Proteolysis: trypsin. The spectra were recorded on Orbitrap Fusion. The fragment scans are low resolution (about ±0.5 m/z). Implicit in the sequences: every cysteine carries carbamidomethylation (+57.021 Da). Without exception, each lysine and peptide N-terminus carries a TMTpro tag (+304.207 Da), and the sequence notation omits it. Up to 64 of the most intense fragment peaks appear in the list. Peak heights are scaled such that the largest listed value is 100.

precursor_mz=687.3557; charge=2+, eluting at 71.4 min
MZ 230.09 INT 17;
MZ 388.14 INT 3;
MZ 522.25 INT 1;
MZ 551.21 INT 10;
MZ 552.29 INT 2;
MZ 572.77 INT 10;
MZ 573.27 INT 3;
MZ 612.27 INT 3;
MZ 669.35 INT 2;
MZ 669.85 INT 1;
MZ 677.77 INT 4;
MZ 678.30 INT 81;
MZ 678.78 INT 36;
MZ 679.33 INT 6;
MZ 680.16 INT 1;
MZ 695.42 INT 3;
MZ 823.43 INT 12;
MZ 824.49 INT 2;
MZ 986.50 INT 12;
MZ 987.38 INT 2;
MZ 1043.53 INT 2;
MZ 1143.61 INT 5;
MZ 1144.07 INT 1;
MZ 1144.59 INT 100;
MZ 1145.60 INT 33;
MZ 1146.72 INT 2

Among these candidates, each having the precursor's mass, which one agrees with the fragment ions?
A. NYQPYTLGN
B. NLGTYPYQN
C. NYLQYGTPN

C = NYLQYGTPN.

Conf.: 0.99
Fragment matches: y(2) +PN at 230.09, y(4) +GT at 388.14, y(5) +Y at 551.21, b(3) +NYL at 695.42, b(4) +Q at 823.43, b(5) +Y at 986.50, b(6) +G at 1043.53, b(7) +T at 1144.59, prec-H2O(2+) at 678.30, y(5) isotope at 552.29, b(4) isotope at 824.49, b(5) isotope at 987.38, b(7) isotope at 1145.60